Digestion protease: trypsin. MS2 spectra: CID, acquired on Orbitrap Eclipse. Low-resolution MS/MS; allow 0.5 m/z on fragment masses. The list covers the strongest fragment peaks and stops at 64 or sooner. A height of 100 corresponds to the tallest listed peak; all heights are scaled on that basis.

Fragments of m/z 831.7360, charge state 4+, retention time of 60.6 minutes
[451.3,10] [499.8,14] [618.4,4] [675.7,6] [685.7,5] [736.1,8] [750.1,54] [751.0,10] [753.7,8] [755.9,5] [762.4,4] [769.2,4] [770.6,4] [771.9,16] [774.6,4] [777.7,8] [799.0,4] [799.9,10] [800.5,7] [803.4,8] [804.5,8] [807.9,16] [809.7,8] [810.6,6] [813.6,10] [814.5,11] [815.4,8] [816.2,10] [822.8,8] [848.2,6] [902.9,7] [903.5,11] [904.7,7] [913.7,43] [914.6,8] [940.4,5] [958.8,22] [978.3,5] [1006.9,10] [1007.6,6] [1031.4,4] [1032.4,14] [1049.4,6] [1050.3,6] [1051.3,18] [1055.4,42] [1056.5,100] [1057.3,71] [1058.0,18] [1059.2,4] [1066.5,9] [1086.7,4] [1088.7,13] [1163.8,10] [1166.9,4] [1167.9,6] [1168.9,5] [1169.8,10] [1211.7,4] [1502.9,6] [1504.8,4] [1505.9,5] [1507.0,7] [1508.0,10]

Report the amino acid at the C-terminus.
K (lysine).

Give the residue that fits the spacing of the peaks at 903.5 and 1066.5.
A difference of 163.0 is observed; it matches tyrosine (Y), residue mass 163.1.

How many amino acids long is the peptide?
Residues: 20.

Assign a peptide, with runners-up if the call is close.
1. [TMTpro]-SLIGVEYK[TMTpro]PVSATGAEDK[TMTpro]DK[TMTpro] [0.99]

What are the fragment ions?
451.3 [y1], 499.8 [y3^2+], 618.4 [b3], 750.1 [b8^2+], 753.7 [y13^3+], 771.9 [y9^2+], 774.6 [b5], 807.9 [y14^3+], 848.2 [b10^2+], 903.5 [b6], 904.7 [b6 isotope], 913.7 [y12^2+], 958.8 [b19^3+], 1066.5 [b7], 1163.8 [b17^2+]

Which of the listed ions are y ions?
y1, y3, y9, y12, y13 and y14.

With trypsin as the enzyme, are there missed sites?
Yes; the enzyme missed 1, after K18.

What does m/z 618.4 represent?
At m/z 618.4: b3, corresponding to the first 3 residues (SLI), charge 1+.